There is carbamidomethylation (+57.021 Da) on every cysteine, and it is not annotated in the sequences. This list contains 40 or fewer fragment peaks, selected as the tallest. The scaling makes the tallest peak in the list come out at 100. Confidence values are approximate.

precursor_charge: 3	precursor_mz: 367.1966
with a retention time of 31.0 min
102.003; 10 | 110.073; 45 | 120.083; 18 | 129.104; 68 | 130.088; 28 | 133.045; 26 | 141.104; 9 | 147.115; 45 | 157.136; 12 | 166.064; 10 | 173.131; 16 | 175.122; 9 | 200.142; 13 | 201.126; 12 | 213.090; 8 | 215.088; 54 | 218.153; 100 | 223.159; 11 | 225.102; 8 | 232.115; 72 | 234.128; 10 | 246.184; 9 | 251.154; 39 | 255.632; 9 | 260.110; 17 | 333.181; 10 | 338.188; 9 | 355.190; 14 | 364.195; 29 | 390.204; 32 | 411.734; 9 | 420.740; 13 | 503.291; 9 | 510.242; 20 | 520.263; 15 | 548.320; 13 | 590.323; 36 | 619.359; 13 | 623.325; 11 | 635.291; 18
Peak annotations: 147.115 -> y1 +K | 218.153 -> y2 +A | 333.181 -> y3 +D | 390.204 -> y4 +G | 503.291 -> y5 +I | 590.323 -> y6 +S | 364.195 -> y7²⁺ +H | 420.740 -> y8²⁺ +L | 260.110 -> b2 +CV | 255.632 -> b4²⁺ +LH | 129.104 -> y1-H2O | 130.088 -> y1-NH3 | 200.142 -> y2-H2O | 201.126 -> y2-NH3 | 355.190 -> y7-H2O²⁺ | 411.734 -> y8-H2O²⁺ | 133.045 -> a1 | 232.115 -> a2 | 223.159 -> int LH-CO | 225.102 -> int HS | 251.154 -> int LH | 338.188 -> int LHS | 110.073 -> Imm-H
Best candidate: CVLHSIGDAK (confidence 0.99)
PTMs: only the fixed ones
Elemental formula: C46H78N14O15S
Calculated monoisotopic mass: 1098.5492 Da
Precursor mass error: +17.1 ppm
Backbone bonds with an ion: 8 of 9
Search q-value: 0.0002
Observed mass: 1098.568 Da
Residues whose order the peaks leave open: C1-V2

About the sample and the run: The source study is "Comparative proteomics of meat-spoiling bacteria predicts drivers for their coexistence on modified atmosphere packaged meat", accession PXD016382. Sample details: material: bacterial cells; medium: meat simulation medium; time: exponential growth phase. Proteins were digested with trypsin. Instrument used: Q Exactive HF-X. Fragmentation used: HCD.